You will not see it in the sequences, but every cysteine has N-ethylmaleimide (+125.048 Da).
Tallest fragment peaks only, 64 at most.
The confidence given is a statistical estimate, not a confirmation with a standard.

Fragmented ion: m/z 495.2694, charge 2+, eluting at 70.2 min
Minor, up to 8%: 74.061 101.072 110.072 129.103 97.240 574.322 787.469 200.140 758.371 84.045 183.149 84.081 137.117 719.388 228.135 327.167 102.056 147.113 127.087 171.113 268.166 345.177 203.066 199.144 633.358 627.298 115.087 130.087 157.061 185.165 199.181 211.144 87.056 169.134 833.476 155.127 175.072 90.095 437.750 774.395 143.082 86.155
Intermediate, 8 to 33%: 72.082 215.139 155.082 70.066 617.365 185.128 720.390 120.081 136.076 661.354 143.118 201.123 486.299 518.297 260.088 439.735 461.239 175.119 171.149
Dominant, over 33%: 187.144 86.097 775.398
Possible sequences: {"TINSIFER[Label:13C(6)15N(4)]": "99%"}
Modifications: a heavy SILAC label on R8
Molecular formula: C37[13C]6H70N8[15N]4O14
Monoisotopic mass: 988.5217 Da
Error: +2.6 ppm
Intensity explained: 53%
Bonds covered: 5 of 7
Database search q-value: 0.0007
From protein: WASH complex subunit 1 (wash, Q7JW27)
Position in protein: 39-46
Protein's organism: Drosophila melanogaster
Observed mass: 988.524 Da
Order not shown by the fragments: T1-I2, F6-E7
Assignments: 187.144 a2 | 86.097 imm L/I | 775.398 y6 | 215.139 b2 | 185.128 y1 | 120.081 imm F | 661.354 y5 | 201.123 int(SI) | 461.239 y3 | 74.061 a1 | 574.322 y4 | 200.140 int(IN-28) | 758.371 y6-17 | 84.045 imm E-18 | 228.135 int(IN) | 102.056 imm E | 87.056 imm N

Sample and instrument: Taxon: Drosophila melanogaster. Conditions of this sample: strain: S2R+; material: cells; silac mix: Hakai knockdown (heavy) vs lacZ control knockdown (light), forward. The protease used was trypsin. MS instrument: Q Exactive Plus | fragmentation: HCD.